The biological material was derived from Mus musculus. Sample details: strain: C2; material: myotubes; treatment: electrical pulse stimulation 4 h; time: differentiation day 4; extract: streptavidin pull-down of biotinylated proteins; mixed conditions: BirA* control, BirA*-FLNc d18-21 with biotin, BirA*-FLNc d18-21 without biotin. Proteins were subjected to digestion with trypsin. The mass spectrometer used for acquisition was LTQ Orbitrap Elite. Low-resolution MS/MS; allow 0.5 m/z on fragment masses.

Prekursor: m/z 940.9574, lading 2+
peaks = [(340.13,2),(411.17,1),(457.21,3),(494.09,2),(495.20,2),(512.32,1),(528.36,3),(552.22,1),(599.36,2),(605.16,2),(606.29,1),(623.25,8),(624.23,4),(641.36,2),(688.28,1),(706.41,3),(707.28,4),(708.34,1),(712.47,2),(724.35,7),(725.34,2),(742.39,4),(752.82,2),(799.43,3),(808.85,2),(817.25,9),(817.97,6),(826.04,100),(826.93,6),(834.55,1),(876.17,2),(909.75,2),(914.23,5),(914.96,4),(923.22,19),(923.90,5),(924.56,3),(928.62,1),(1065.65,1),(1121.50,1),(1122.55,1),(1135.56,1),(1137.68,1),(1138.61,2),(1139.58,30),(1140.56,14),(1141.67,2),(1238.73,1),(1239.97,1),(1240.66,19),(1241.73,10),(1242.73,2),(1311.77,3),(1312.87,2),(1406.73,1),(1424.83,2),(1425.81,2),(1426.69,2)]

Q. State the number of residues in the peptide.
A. 18 residues in total.

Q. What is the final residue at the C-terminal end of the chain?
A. Lysine, written K.

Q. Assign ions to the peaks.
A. 457.21 = y4, 528.36 = y5, 599.36 = y6, 623.25 = b6-H2O, 641.36 = b6, 712.47 = y7, 724.35 = b7-H2O, 742.39 = b7, 799.43 = y8, 817.25 = y16-H2O++, 826.04 = y16++, 1139.58 = y11, 1140.56 = y11 iso1, 1240.66 = y12, 1241.73 = y12 iso1, 1311.77 = y13, 1312.87 = y13 iso1, 1406.73 = b14-H2O, 1425.81 = y14, 1426.69 = y14 iso1

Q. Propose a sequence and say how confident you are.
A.
#1 ETPQNATPNESLAASSQK(+8) 99%

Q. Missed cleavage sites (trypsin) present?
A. Count: 0.

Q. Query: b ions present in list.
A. b6 and b7.

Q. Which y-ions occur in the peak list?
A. y4, y5, y6, y7, y8, y11, y12, y13, y14 and y16.

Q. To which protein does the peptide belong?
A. Nascent polypeptide-associated complex subunit alpha, muscle-specific form (Naca, P70670), residues 1105 to 1122.